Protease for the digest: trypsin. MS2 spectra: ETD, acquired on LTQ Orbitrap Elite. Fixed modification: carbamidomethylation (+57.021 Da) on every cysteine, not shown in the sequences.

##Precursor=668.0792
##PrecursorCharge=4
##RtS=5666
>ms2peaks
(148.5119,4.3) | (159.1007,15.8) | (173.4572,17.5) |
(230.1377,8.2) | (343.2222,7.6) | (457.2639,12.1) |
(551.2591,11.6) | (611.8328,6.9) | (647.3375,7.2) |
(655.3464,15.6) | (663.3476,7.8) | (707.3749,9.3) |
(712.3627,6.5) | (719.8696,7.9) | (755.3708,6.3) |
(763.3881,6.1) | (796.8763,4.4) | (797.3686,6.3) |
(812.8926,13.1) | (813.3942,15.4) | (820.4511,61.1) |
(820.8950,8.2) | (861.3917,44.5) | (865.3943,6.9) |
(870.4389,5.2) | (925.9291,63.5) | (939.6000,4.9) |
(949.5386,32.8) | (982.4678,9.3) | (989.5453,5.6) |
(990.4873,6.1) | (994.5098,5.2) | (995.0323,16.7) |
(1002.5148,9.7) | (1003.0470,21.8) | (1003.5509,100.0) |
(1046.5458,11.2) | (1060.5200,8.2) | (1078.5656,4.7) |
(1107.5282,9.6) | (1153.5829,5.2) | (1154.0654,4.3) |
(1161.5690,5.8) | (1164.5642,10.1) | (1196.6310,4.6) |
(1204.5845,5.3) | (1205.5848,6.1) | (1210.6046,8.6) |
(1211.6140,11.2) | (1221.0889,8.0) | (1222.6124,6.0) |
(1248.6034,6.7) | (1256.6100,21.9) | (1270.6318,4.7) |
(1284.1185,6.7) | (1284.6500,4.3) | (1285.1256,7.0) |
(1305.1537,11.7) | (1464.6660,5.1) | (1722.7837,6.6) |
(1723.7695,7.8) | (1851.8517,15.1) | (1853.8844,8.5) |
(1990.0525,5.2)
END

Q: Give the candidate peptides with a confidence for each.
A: SFNQGRIEPDSESQEEIIHNIAR, 0.99

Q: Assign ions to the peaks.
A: z1 at 159.10; z2 at 230.14; z3 at 343.22; z4 at 457.26; c5 at 551.26; z11++ at 647.34; z13++ at 755.37; c14++ at 796.88; z14++ at 812.89; z14++ iso1 at 813.39; c7 at 820.45; c15++ at 861.39; c16++ at 925.93; z8 at 949.54; c17++ at 982.47; c9 at 1046.55; z18++ at 1060.52; z9 at 1078.57; c19++ at 1107.53; c10 at 1161.57; c20++ at 1164.56; c21++ at 1221.09; c11 at 1248.60; c22++ at 1256.61; c13 at 1464.67

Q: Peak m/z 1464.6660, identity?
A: Ion: c13. m/z: 1464.6660. Corresponds to the first 13 residues (SFNQGRIEPDSES), charge 1+.

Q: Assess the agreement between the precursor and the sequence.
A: Compared with the calculated m/z (668.0783), the error amounts to +1.3 ppm.

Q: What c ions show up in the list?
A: c5, c7, c9, c10, c11, c13, c14, c15, c16, c17, c19, c20, c21 and c22.